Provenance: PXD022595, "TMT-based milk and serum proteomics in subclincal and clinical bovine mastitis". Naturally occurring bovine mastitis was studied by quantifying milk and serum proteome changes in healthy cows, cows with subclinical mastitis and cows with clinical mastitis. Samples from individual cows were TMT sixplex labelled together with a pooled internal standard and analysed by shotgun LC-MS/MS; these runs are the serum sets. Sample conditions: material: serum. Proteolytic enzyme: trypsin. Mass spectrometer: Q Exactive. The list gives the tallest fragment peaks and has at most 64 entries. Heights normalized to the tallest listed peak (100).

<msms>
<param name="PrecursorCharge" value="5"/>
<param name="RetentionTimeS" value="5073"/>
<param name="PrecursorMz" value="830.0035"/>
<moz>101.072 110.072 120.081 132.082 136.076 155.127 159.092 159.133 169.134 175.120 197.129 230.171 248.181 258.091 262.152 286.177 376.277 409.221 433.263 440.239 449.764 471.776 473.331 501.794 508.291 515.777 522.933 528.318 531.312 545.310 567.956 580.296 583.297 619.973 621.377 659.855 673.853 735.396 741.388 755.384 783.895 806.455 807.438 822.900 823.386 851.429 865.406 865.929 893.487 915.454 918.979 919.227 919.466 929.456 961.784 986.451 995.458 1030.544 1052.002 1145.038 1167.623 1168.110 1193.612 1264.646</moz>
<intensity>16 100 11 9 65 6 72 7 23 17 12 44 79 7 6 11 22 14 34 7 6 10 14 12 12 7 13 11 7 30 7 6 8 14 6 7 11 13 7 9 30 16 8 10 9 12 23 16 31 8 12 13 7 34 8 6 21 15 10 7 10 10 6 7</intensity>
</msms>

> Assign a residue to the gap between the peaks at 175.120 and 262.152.
Subtraction gives 87.032, which matches the residue mass of serine (S) (87.032).

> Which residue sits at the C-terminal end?
R, that is, arginine.

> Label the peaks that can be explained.
175.12 -> y1 | 262.15 -> y2 | 409.22 -> y3 | 508.29 -> y4 | 621.38 -> y5 | 806.46 -> y7 | 893.49 -> y8 | 1030.54 -> y9 | 515.78 -> y9++ | 1193.61 -> y10 | 1264.65 -> y11 | 822.90 -> y14++ | 995.46 -> y17++ | 1052.00 -> y18++ | 1145.04 -> y19++ | 433.26 -> b3++ | 501.79 -> b4++ | 545.31 -> b5++ | 673.85 -> b7++ | 755.38 -> b8++ | 783.90 -> b9++ | 522.93 -> b9+++ | 929.46 -> b11++ | 619.97 -> b11+++ | 986.45 -> y17-H2O++ | 258.09 -> internal-PC[+57.0215] | 101.07 -> immonium Q | 110.07 -> immonium H | 120.08 -> immonium F | 136.08 -> immonium Y | 159.09 -> immonium W | 230.17 -> tag ion

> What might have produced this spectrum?
[+229.1629]-YK[+229.1629]DHSPC[+57.0215]YGYQWLSEEHQDAYHSANLVFSR
Reliability: 99%
Not ruled out: none